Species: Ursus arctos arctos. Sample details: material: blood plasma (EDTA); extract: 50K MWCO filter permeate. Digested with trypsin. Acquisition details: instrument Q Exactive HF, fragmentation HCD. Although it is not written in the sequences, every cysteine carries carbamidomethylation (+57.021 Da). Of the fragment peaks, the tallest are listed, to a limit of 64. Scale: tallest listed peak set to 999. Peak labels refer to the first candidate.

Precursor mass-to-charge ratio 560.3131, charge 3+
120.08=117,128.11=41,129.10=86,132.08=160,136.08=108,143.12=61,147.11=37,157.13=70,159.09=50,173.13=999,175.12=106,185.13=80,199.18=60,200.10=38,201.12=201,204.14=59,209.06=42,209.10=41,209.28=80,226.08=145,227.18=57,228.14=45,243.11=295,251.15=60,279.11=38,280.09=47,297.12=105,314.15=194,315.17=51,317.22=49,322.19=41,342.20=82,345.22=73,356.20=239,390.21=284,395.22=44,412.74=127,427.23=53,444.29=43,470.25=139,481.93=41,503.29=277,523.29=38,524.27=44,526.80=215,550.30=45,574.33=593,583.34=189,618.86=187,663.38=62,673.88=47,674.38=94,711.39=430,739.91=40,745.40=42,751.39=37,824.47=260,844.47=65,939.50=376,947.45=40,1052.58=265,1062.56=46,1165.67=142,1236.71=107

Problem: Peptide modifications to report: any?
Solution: None.

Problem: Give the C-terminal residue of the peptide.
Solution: It is arginine (R).

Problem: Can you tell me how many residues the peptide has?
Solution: Number of residues: 16.

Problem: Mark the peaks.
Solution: internal-AL-CO (157.13), a2 (173.13), y1 (175.12), internal-AL (185.13), internal-LL-CO (199.18), internal-QA (200.10), b2 (201.12), internal-HA (209.10), internal-LL (227.18), internal-LN (228.14), internal-NQ (243.11), internal-LH (251.15), internal-NQA (314.15), b3 (315.17), internal-LHA (322.19), internal-LLD (342.20), y7(2+) (356.20), y4 (390.21), y8(2+) (412.74), internal-LNQA (427.23), y9(2+) (470.25), y5 (503.29), y10(2+) (526.80), y6 (574.33), y11(2+) (583.34), y12(2+) (618.86), y13-NH3(2+) (674.38), y7 (711.39), y14(2+) (739.91), y8 (824.47), y9 (939.50), y10 (1052.58), y11 (1165.67), y12 (1236.71)

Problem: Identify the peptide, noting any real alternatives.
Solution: SLNQALLDLHALGSAR (99%)

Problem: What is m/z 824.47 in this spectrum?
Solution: The peak at m/z 824.47 is y8: the last 8 residues (LHALGSAR), charge 1+.

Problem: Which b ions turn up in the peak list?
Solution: b2 and b3.

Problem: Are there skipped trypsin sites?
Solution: None present.

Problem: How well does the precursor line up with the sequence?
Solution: The theoretical m/z is 560.3127, which gives an error of +0.7 ppm.